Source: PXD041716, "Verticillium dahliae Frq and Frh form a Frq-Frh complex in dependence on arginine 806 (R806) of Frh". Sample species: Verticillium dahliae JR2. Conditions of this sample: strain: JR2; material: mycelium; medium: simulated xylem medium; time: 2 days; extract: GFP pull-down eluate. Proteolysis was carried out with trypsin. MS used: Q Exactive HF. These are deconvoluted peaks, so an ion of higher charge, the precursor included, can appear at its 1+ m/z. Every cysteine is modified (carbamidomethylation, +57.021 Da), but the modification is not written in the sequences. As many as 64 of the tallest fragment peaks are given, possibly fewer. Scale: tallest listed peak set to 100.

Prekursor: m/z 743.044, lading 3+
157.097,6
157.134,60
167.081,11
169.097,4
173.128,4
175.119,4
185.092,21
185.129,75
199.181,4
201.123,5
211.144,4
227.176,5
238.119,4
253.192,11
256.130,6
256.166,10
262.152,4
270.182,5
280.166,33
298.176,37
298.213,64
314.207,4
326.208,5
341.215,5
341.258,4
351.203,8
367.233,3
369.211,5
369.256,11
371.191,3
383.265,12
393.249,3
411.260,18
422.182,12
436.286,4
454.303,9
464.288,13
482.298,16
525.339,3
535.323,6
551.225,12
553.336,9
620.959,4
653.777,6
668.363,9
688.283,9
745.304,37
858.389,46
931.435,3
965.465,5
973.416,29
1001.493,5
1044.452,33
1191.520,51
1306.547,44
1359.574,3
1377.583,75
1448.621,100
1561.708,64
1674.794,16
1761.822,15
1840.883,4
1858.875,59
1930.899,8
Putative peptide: AIIAPSILAADFADLGHECSR
How sure: secure, 99%
Mods: only the fixed ones; Theoretical neutral mass: 2226.1103 Da; From protein: Ribulose-phosphate 3-epimerase (BJF96_g2264, A0A2J8FH11); Location: 5-25; Taxon: Verticillium dahliae; Measured neutral mass: 2226.110 Da
Fragment assignments:
157.097,6 internal-PS-CO
157.134,60 a2+
167.081,11 internal-PS-H2O
169.097,4 internal-AP
173.128,4 internal-SI-CO
175.119,4 y1+
185.092,21 internal-PS
185.129,75 b2+
199.181,4 internal-II-CO
201.123,5 internal-SI
211.144,4 ?
227.176,5 internal-II
238.119,4 internal-APS-H2O
253.192,11 ?
256.130,6 internal-APS
256.166,10 internal-LAA
262.152,4 y2+
270.182,5 ?
280.166,33 internal-PSI-H2O
298.176,37 internal-PSI
298.213,64 b3+
314.207,4 internal-SIL
326.208,5 ?
341.215,5 ?
341.258,4 ?
351.203,8 ?
367.233,3 ?
369.211,5 internal-IAPS
369.256,11 ?
371.191,3 internal-LAAD
383.265,12 ?
393.249,3 ?
411.260,18 internal-PSIL
422.182,12 y3+
436.286,4 ?
454.303,9 ?
464.288,13 ?
482.298,16 internal-PSILA
525.339,3 a6+
535.323,6 b6-H2O+
551.225,12 y4+
553.336,9 b6+
620.959,4 ?
653.777,6 y11++
668.363,9 ?
688.283,9 y5+
745.304,37 y6+
858.389,46 y7+
931.435,3 ?
965.465,5 y18++
973.416,29 y8+
1001.493,5 ?
1044.452,33 y9+
1191.520,51 y10+
1306.547,44 y11+
1359.574,3 y12-H2O+
1377.583,75 y12+
1448.621,100 y13+
1561.708,64 y14+
1674.794,16 y15+
1761.822,15 y16+
1840.883,4 ?
1858.875,59 y17+
1930.899,8 ?